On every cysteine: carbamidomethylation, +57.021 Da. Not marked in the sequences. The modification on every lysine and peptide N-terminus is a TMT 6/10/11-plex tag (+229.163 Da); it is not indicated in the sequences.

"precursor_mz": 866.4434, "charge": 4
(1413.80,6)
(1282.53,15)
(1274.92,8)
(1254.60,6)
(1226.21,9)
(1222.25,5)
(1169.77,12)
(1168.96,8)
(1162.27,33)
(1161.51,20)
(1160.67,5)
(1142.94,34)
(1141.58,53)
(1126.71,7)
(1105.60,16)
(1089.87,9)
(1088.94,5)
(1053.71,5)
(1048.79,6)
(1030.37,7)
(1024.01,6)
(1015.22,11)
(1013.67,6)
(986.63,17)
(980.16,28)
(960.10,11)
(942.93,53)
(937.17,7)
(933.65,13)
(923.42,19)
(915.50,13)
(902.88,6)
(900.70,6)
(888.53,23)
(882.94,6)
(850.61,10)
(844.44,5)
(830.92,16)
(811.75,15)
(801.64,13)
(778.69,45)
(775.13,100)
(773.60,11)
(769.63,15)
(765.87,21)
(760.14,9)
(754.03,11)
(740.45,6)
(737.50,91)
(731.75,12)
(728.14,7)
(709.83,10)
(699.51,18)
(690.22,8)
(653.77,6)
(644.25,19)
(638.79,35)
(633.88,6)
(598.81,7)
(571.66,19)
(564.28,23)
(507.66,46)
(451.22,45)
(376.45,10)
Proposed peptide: RATINDIICMQNANLHNLPENYMMK - confident, 99%
Mods: only the fixed ones
Elemental formula: C142[13C]8H246N40[15N]2O43S4
Precursor mass error: -0.0 ppm
Protein match: N-terminal acetyltransferase A complex catalytic subunit ARD1 (ARD1, P07347)
Residues: 7-31
Taxon: Saccharomyces cerevisiae
Precursor neutral mass: 3461.744 Da
Assignments:
m/z 376.45: y1
m/z 507.66: y2
m/z 638.79: y3
m/z 801.64: y4
m/z 915.50: y5
m/z 1141.58: y7
m/z 571.66: y7(2+)
m/z 902.88: y13(2+)
m/z 1282.53: y19(2+)
m/z 900.70: b6
m/z 451.22: b6(2+)
m/z 1013.67: b7
m/z 564.28: b8(2+)
m/z 644.25: b9(2+)
m/z 709.83: b10(2+)
m/z 773.60: b11(2+)
m/z 830.92: b12(2+)
m/z 923.42: b14(2+)
m/z 699.51: b16(3+)
m/z 737.50: b17(3+)
m/z 775.13: b18(3+)
m/z 1274.92: b20(2+)
m/z 888.53: b21(3+)
m/z 942.93: b22(3+)
m/z 986.63: b23(3+)
m/z 653.77: b4-H2O

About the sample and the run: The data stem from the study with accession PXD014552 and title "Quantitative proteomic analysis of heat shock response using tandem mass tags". The specimen is from Saccharomyces cerevisiae. Conditions of this sample: run type: fraction series; method: TMT 2-plex, multinotch SPS-MS3, Orbitrap Fusion; fraction: super-fraction 12. The fragment scans are low resolution (about ±0.5 m/z).